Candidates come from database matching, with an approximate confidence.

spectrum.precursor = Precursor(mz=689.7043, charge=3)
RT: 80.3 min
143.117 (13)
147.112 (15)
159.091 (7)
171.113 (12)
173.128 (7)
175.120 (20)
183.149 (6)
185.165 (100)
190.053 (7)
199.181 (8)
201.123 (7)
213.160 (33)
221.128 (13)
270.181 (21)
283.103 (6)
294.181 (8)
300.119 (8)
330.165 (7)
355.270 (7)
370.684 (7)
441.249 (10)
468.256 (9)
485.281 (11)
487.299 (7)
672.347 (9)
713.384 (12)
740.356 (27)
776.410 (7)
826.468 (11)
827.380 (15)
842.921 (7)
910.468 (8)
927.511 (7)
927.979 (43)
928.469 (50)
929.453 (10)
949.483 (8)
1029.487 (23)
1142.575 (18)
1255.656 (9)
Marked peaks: 147.112 = y1 +K | 294.181 = y2 +F | 441.249 = y3 +F | 221.128 = y3++ | 740.356 = y6 +PSD | 370.684 = y6++ | 1029.487 = y9 +TTS | 1142.575 = y10 +L | 1255.656 = y11 +I | 842.921 = y15++ | 927.979 = y17++ +GL | 213.160 = b2 +VI | 270.181 = b3 +G | 185.165 = a2 | 143.117 = int. IG-CO | 171.113 = int. IG | 300.119 = int. PSD | 355.270 = int. KIL
Candidate: VIGLEGDKILTTSPSDFFK, probability 99%
Matched intensity: 61%
Bonds covered: 10 of 18
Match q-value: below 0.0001
Protein match: Mitochondrial inner membrane protease subunit 1 (IMMP1L, Q96LU5)
Protein positions: 85-103
Precursor neutral mass: 2066.091 Da
Order not fixed by the main ion series: V1-I2, E5-K8, T11-S13, P14-D16

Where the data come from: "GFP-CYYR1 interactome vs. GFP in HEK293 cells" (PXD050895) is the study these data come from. The sample was taken from Homo sapiens. Recorded for this sample: strain: HEK293; material: cell lysate; extract: GFP-Trap affinity pull-down. Peptides were produced with trypsin as the protease. Acquisition: HCD on Q Exactive HF-X.